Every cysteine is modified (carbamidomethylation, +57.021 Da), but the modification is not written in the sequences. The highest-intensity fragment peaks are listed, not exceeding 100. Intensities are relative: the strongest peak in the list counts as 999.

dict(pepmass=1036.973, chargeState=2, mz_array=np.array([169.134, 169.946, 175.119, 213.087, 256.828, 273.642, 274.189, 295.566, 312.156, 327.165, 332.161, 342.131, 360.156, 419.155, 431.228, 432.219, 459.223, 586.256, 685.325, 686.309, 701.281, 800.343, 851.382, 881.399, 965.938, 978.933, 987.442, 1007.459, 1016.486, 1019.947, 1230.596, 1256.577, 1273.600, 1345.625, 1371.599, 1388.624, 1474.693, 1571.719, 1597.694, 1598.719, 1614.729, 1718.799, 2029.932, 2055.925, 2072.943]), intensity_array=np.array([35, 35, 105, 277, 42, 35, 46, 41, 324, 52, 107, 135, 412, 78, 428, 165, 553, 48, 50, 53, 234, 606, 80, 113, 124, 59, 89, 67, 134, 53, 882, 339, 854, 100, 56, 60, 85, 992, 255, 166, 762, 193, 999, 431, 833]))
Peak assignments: 175.119 y1, 274.189 y2, 1273.600 y10, 1388.624 y11, 1614.729 y13, 881.399 y14²⁺, 987.442 y16²⁺, 312.156 b3, 459.223 b4, 685.325 b6, 800.343 b7, 1256.577 y10-NH3, 1371.599 y11-NH3, 686.309 y11-NH3²⁺, 1597.694 y13-NH3, 978.933 y16-NH3²⁺, 1007.459 b9-H2O, 169.134 a2, 431.228 a4, 2072.943 p, 327.165 int PQT, 342.131 int PED, 360.156 int PDF, 701.281 int PDFPED
Top hit: VPDFPEDPQTDEEK[Carbamyl]EVR
P(correct): 35%
Neutral mass: 2071.931 Da

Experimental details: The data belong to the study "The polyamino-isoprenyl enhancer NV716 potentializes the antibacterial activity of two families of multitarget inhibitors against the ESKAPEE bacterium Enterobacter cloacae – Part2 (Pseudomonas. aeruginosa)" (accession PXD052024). Sample from Pseudomonas aeruginosa BWHPSA046. Recorded for this sample: strain: PAO1; material: total cell lysate; extract: streptavidin enrichment of desthiobiotin-clicked proteins. The peptides result from digestion with trypsin. The mass spectrometer was Q Exactive Plus. Fragment peaks have been charge-reduced to 1+ wherever their charge could be determined.